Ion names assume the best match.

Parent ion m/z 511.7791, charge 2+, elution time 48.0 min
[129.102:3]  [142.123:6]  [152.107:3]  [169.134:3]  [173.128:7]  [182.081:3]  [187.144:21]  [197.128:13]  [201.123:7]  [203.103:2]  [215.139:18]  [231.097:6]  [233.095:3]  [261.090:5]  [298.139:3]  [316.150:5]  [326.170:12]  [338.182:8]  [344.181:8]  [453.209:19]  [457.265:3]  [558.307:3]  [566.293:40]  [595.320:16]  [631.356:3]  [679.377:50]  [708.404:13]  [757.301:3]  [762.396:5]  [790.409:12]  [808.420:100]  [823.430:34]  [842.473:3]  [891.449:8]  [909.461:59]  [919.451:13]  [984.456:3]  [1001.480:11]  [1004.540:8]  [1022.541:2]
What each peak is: 182.081 y_1 +Y, 338.182 y_2 +R, 453.209 y_3 +D, 566.293 y_4 +I, 679.377 y_5 +L, 808.420 y_6 +E, 909.461 y_7 +T, 215.139 b_2 +LT, 344.181 b_3 +E, 457.265 b_4 +L, 790.409 y_6-H2O, 891.449 y_7-H2O, 197.128 b_2-H2O, 326.170 b_3-H2O, 187.144 a_2, 203.103 int TE-CO, 231.097 int TE
ID: LTELIDRY (probable); LTEILDRY (outside chance)
Formula: C46H75N11O15
Mass error: -0.7 ppm
Intensity explained: 70%
Bond coverage: 7 of 7
Looks chimeric with: LSDLGRLSY (2+), giving 201.123 b_2, 316.150 b_3, 595.320 y_5, 708.404 y_6, 823.430 y_7, 842.473 b_8

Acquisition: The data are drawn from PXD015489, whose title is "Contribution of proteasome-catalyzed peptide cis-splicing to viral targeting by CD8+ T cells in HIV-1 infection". The biological material was derived from Homo sapiens. Recorded for this sample: strain: C8166; material: T cell line cells; treatment: uninfected; extract: HLA class I-bound peptides (W6/32 immunoprecipitation). Undigested sample; no protease applied. Source instrument: Orbitrap Fusion Lumos.